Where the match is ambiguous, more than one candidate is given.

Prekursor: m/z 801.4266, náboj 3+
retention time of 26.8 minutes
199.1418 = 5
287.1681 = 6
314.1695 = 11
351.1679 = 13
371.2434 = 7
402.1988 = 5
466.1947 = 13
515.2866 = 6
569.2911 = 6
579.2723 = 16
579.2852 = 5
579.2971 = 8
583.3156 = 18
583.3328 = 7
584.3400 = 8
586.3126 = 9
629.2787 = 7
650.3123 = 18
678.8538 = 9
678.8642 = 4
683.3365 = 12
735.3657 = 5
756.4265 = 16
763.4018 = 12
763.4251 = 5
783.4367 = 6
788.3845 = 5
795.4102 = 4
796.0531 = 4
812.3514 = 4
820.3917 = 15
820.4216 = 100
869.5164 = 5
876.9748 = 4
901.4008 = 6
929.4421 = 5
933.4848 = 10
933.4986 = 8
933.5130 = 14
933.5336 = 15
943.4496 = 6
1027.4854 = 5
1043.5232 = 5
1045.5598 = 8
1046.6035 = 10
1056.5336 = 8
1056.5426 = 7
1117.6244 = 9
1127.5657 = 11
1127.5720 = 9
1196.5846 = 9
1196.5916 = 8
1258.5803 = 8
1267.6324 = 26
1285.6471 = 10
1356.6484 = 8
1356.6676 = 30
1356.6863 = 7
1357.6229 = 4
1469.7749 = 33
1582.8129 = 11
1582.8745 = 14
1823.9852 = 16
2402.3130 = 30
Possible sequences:
1. VVDPSANPYLASAAILGLALDGM(+15.99)K, probability 99%
Molecular formula: C107H176N26O34S
Mass error: +0.7 ppm
Intensity explained: 55%
Bond coverage: 16 of 23
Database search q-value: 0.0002
Measured neutral mass: 2401.258 Da
Annotation:
  820.4216 y8
  1469.7749 b15
  1267.6324 b13-H2O
  650.3123 y6
  756.4265 y8-CH4SO
  1823.9852 b19
  933.5130 y9
  466.1947 y4
  351.1679 y3
  683.3365 b7
  763.4018 y7
  314.1695 b3
  1046.6035 y10
  1285.6471 b13
  1127.5720 b11
  1117.6244 y11
  586.3126 y12-NH3 2+
  1196.5916 b12-H2O
  1056.5336 b10
  1356.6863 b14
  287.1681 y3-CH4SO
  515.2866 y10-NH3 2+
  943.4496 b9
  569.2911 b6
  199.1418 b2
  402.1988 y8-NH3 2+
  579.2852 y5
  795.4102 precursor-H2O 3+

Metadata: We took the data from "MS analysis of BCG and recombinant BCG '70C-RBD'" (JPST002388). Sample conditions: organism: Mycobacterium bovis BCG; medium: Sauton medium; extract: SDS-PAGE gel band, in-gel trypsin digest. Protease for the digest: trypsin. Mass spectrometer used: TripleTOF 5600.